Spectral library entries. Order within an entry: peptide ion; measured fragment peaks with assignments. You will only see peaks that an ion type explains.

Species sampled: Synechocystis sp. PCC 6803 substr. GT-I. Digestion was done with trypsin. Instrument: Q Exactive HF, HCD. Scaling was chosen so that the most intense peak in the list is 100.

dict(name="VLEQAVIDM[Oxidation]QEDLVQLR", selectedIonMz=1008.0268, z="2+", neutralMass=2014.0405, m_z=[171.113,175.119,185.165,200.103,213.160,240.098,243.134,258.109,271.176,284.197,288.203,299.171,311.135,329.145,342.202,371.192,412.255,416.262,428.214,442.230,470.261,513.303,515.330,523.287,524.268,541.298,612.371,622.356,623.340,628.414,640.366,688.347,743.441,753.451,828.425,868.482,872.484,982.532,983.525,1000.543,1083.580,1130.552,1147.578,1198.607,1244.590,1245.588,1262.605,1311.691,1357.682,1358.674,1375.690,1387.647,1410.760,1457.738,1474.759,1481.796,1545.796,1609.845,1610.861,1656.828,1673.855,1802.888], intensity=[5,22,28,11,30,17,12,17,4,6,19,18,17,16,16,17,6,56,15,21,15,15,24,9,7,65,8,4,5,28,36,2,20,8,5,3,20,2,3,21,16,2,27,53,4,5,88,57,4,5,100,2,26,3,44,16,25,2,3,3,4,3], assignment=["internal AV","y1","a2","internal QA","b2","internal EQ-H2O","internal LE","internal EQ","y2-NH3","internal AVI","y2","internal QAV","internal EQA-H2O","internal EQA","b3","internal LEQ","internal QAVI","y3","internal EQAV","internal LEQA","b4","a5","y4","b5-H2O","b5-NH3","b5","a6","b6-H2O","b6-NH3","y5","b6","y11 2+","y6","b7","y14-H2O 2+","b8","y7","y8-H2O","y8-NH3","y8","y9-CH4SO","y9-NH3","y9","y10-CH4SO","y10-H2O","y10-NH3","y10","y11-CH4SO","y11-H2O","y11-NH3","y11","b12","y12-CH4SO","y12-NH3","y12","y13-CH4SO","y13","y14-CH4SO","y14-CH4SO isotope","y14-NH3","y14","y15"])
Estimated probability: 99%

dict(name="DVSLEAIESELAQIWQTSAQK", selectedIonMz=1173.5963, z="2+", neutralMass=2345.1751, m_z=[173.128,187.108,201.124,215.103,258.145,275.172,284.124,302.134,314.171,330.166,346.209,397.209,401.203,415.218,433.240,526.250,534.289,544.260,597.288,615.298,645.321,662.346,710.372,728.382,839.414,848.426,857.427,926.450,944.462,961.512,1055.494,1072.543,1089.568,1158.591,1160.604,1168.576,1169.570,1186.583,1273.688,1402.733,1472.735,1489.767,1498.769,1600.803,1601.794,1618.808,1731.888,1802.933,1803.933,1931.969], intensity=[5,9,12,11,9,9,26,14,13,17,18,22,24,9,32,10,48,25,21,59,13,46,15,33,5,100,23,14,11,44,15,18,45,5,81,7,8,10,51,24,9,48,4,13,16,73,30,21,27,11], assignment=["internal SL-CO","a2","internal SL","b2","y2-NH3","y2","b3-H2O","b3","internal LEA","internal SLE","y3","b4-H2O","internal SLEA","b4","y4","b5-H2O","y5","b5","b6-H2O","b6","y6-NH3","y6","b7-H2O","b7","b8-H2O","y7","b8","b9-H2O","b9","y8","b10-H2O","y9-NH3","y9","a11","y10","b11-H2O","b11-H2O isotope","b11","y11","y12","y13-NH3","y13","b14","y14-H2O","y14-NH3","y14","y15","y16","y16 isotope","y17"])
Estimated probability: 99%

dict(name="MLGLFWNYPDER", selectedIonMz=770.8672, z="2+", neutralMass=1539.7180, m_z=[120.081,136.076,143.118,159.092,171.113,175.119,217.137,245.132,284.196,301.130,302.153,306.161,318.181,334.155,387.243,415.238,419.187,431.263,448.198,499.215,516.242,679.304,748.384,762.356,762.861,776.317,793.348,862.430,962.402,979.426,1109.476,1126.496,1239.581,1296.602,1409.685,1410.679], intensity=[25,3,9,10,5,22,86,43,15,2,83,5,15,6,31,13,2,2,2,7,41,35,2,2,2,3,60,2,5,100,3,96,9,50,6,7], assignment=["imm F","imm Y","internal LG-CO","imm W","internal LG","y1","a2","b2","internal LGL","internal WN","b3","internal FW-CO","internal GLF","internal FW","a4","b4","y3","internal LGLF","internal FWN","y4-NH3","y4","y5","b6","precursor-NH3 2+","precursor-NH3 2+ isotope","y6-NH3","y6","b7","y7-NH3","y7","y8-NH3","y8","y9","y10","y11","y11 isotope"])
Estimated probability: 99%

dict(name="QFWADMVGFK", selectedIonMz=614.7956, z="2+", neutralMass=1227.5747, m_z=[101.071,104.053,120.081,129.102,130.086,147.113,159.092,248.139,258.124,259.108,276.135,294.181,318.112,351.203,373.151,445.186,450.271,468.719,515.241,516.225,581.313,605.789,630.267,696.339,761.311,767.376,860.377,917.399,953.456,1100.522], intensity=[12,7,41,34,18,35,100,39,34,6,12,13,4,41,8,17,15,12,5,4,20,30,13,30,8,58,4,10,44,4], assignment=["a1","imm M","imm F","y1-H2O","y1-NH3","y1","imm W","a2","b2-H2O","b2-NH3","b2","y2","internal ADM","y3","internal WAD","b3-NH3","y4","y8-NH3 2+","b4-H2O","b4-NH3","y5","precursor-H2O 2+","b5-H2O","y6","b6-H2O","y7","b7-H2O","b8-H2O","y8","y9"])
Estimated probability: 99%

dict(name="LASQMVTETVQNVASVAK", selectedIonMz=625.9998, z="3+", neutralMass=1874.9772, m_z=[130.086,157.134,185.129,216.099,218.151,347.139,399.726,400.219,404.250,475.288,531.260,688.398,799.428,816.458,915.521,1016.573], intensity=[24,34,74,33,21,21,24,18,24,40,20,100,29,84,25,22], assignment=["y1-NH3","a2","b2","internal SQ","y2","internal SQM","y8-H2O 2+","b4","y4","y5","b5","y7","y8-NH3","y8","y9","y10"])
Estimated probability: 99%